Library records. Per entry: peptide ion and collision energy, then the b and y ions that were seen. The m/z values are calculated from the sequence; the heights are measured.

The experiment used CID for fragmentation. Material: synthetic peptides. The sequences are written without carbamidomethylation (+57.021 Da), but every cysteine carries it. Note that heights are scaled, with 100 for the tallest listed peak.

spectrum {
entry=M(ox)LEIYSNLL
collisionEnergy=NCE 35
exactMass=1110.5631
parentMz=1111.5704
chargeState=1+
Ion m/z,intensity,ion
980.476,100,b8
666.317,16,b5
867.392,12,b7
753.349,7,b6
503.253,6,b4
722.408,4,y6
609.324,4,y5
851.451,2,y7
390.169,2,b3
964.535,2,y8
446.261,1,y4
}

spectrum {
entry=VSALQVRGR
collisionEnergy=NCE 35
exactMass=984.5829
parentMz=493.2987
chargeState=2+
Ion m/z,intensity,ion
598.356,100,b6
443.764,79,y8++
400.248,66,y7++
371.229,38,b4
232.140,31,y2
258.145,31,b3
364.730,30,y6++
754.457,28,b7
811.478,26,b8
615.369,26,y5
487.310,24,y4
388.242,14,y3
175.119,12,y1
799.490,11,y7
187.108,10,b2
728.453,9,y6
308.188,8,y5++
499.287,4,b5
886.522,3,y8
244.159,3,y4++
406.243,2,b8++
377.732,1,b7++
}

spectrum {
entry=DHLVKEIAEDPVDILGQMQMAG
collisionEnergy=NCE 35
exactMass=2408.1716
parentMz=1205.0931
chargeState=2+
Ion m/z,intensity,ion
1150.574,100,b10
1167.577,64,b21++
1132.058,52,b20++
835.380,51,y8
835.467,51,b7
1035.547,48,b9
1066.538,26,b19++
906.504,23,b8
722.296,16,y7
722.383,16,b6
948.464,14,y9
1147.580,13,y21++
1002.509,10,b18++
465.246,9,b4
1063.491,9,y10
366.177,6,b3
936.989,6,b17++
537.216,5,y5
844.449,3,b15++
787.907,3,b14++
1022.508,3,y19++
1079.050,2,y20++
665.275,2,y6
1162.559,2,y11
731.365,2,b13++
593.341,2,b5
406.175,2,y4
624.317,1,b11++
}

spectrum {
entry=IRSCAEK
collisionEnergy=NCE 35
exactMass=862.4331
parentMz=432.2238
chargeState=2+
Ion m/z,intensity,ion
717.335,100,b6
588.292,31,b5
147.113,15,y1
594.255,11,y5
517.255,8,b4
375.682,7,y6++
270.192,5,b2
359.171,5,b6++
347.193,4,y3
276.155,4,y2
507.223,3,y4
259.131,2,b4++
357.224,2,b3
294.650,1,b5++
254.115,1,y4++
750.356,1,y6
}

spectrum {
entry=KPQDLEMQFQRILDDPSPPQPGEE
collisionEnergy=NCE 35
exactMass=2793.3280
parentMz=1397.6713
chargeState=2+
Ion m/z,intensity,ion
753.341,100,y7
1857.916,93,b15
937.426,64,y9
1742.889,38,b14
1052.453,25,y10
1627.862,9,b13
431.177,5,y4
1514.778,4,b12
1549.749,4,y14
656.289,4,y6
840.373,4,y8
1333.624,4,y23++
1824.876,4,y16
1285.097,3,y22++
1118.557,3,b19++
1167.480,3,y11
1259.623,3,b22++
1245.593,3,b10
1117.535,3,b9
1280.564,3,y12
970.466,2,b8
842.408,2,b7
469.241,2,b4
711.367,2,b6
1401.694,2,b11
1677.808,2,y15
1021.504,1,b17++
1952.935,1,y17
1954.969,1,b16
559.236,1,y5
582.325,1,b5
871.948,1,b14++
1070.031,1,b18++
977.988,1,b16++
1231.113,1,b21++
814.435,1,b13++
1163.555,1,y20++
1042.491,1,y18++
1221.068,1,y21++
757.893,1,b12++
839.408,1,y15++
}

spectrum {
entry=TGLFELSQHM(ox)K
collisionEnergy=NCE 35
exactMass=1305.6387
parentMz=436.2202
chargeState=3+
Ion m/z,intensity,ion
518.250,100,y8++
574.792,86,y9++
603.303,31,y10++
380.195,8,y6++
159.076,7,b2
444.716,6,y7++
272.160,6,b3
646.298,3,y5
294.148,3,y2
323.652,2,y5++
759.382,2,y6
419.229,2,b4
548.271,2,b5
559.266,1,y4
507.256,1,b9++
580.774,1,b10++
661.356,1,b6
888.424,1,y7
147.113,1,y1
147.578,1,y2++
216.107,1,y3++
280.136,1,y4++
431.207,1,y3
748.388,1,b7
1035.493,1,y8
876.446,1,b8
1013.505,1,b9
}

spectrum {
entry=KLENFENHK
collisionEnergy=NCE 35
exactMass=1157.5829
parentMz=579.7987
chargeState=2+
Ion m/z,intensity,ion
1030.495,100,y8
515.751,33,y8++
506.746,8,b8++
459.209,8,y7++
917.411,7,y7
371.229,4,b3
485.272,4,b4
242.186,3,b2
1012.485,3,b8
674.326,3,y5
788.369,2,y6
527.257,2,y4
632.340,1,b5
398.215,1,y3
438.217,1,b7++
761.383,1,b6
284.172,1,y2
243.140,1,b4++
875.426,1,b7
381.195,1,b6++
264.132,1,y4++
}

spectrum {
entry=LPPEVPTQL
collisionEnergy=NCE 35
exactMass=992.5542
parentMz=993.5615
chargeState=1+
Ion m/z,intensity,ion
536.308,100,b5
458.261,65,y4
862.467,47,b8
880.477,38,y8
783.425,30,y7
557.329,11,y5
734.408,6,b7
633.361,4,b6
437.239,3,b4
361.208,2,y3
308.197,1,b3
686.372,1,y6
}

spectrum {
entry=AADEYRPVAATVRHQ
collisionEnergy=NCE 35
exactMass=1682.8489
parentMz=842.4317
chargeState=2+
Ion m/z,intensity,ion
713.881,100,y12++
649.360,78,y11++
769.397,71,b14++
700.868,64,b13++
978.548,44,y9
706.315,21,b6
640.353,12,y5
771.395,11,y13++
782.427,6,y7
1244.627,6,b12
1400.728,4,b13
711.390,4,y6
567.828,4,y10++
1145.559,3,b11
806.913,3,y14++
803.368,3,b7
973.474,2,b9
1044.511,2,b10
489.778,2,y9++
284.135,2,y2
539.305,2,y4
902.437,2,b8
550.214,2,b5
881.495,1,y8
522.759,1,b10++
440.236,1,y3
622.817,1,b12++
387.151,1,b4
573.283,1,b11++
441.251,1,y8++
258.108,1,b3
1134.649,1,y10
487.241,1,b9++
1537.787,1,b14
1297.712,1,y11
391.717,1,y7++
402.188,1,b7++
}

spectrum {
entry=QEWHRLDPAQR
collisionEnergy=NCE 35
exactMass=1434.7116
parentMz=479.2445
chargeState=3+
Ion m/z,intensity,ion
471.267,100,y4
589.812,28,y9++
428.243,16,y7++
496.773,12,y8++
654.334,5,y10++
236.137,4,y4++
444.188,4,b3
581.247,3,b4
586.294,3,y5
374.215,2,y3
175.119,2,y1
699.378,2,y6
631.307,2,b10++
258.108,2,b2
369.178,1,b5++
567.278,1,b9++
303.178,1,y2
350.193,1,y6++
293.651,1,y5++
965.459,1,b7
850.432,1,b6
855.480,1,y7
291.127,1,b4++
737.348,1,b5
152.092,1,y2++
1178.618,1,y9
992.538,1,y8
}

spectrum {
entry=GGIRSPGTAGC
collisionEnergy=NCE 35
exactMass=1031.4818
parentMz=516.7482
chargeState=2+
Ion m/z,intensity,ion
797.426,100,b9
854.448,64,b10
236.070,57,y2
236.137,57,b5++
471.267,51,b5
726.389,45,b8
562.229,45,y6
179.048,37,y1
307.107,26,y3
384.235,20,b4
649.261,19,y7
805.362,11,y8
625.342,9,b7
465.176,8,y5
427.728,7,b10++
459.727,7,y9++
408.155,6,y4
488.237,5,y10++
399.217,4,b9++
228.134,3,b3
568.320,1,b6
403.185,1,y8++
313.174,1,b7++
918.446,1,y9
}